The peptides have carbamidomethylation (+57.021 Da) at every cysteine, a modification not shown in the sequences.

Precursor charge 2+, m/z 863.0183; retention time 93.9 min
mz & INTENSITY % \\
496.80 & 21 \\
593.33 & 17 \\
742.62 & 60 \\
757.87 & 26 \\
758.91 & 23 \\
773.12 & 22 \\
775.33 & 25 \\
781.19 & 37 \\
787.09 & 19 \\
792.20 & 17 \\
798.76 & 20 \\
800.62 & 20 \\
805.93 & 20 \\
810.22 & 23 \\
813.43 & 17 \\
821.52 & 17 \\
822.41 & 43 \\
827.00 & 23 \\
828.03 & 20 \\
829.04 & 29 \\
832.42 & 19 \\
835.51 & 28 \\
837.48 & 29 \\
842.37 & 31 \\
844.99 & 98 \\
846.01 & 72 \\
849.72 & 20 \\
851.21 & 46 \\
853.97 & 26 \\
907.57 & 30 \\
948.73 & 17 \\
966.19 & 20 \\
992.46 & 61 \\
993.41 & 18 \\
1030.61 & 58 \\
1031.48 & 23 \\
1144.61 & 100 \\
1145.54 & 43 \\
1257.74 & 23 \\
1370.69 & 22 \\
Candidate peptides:
  LQILLNPLQVFELGK | almost certain
Modifications: none
Formula: C82H137N19O21
Calculated mass: 1724.0236 Da
Precursor mass error: -0.9 ppm
Matched intensity: 31%
Precursor neutral mass: 1724.022 Da
Stretches of unproven order: L1-Q2, P7-V10, F11-K15
Assigned peaks: y10 = 1144.61, y13^2+ = 742.62, y9 = 1030.61, y10 iso1 = 1145.54, parent-H2O^2+ = 853.97, b7-NH3 = 775.33, y11 = 1257.74, y9 iso1 = 1031.48, y12 = 1370.69, y5 = 593.33

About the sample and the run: Protease for the digest: trypsin. Method used for fragmentation: CID. The fragment scans are low resolution (about ±0.5 m/z).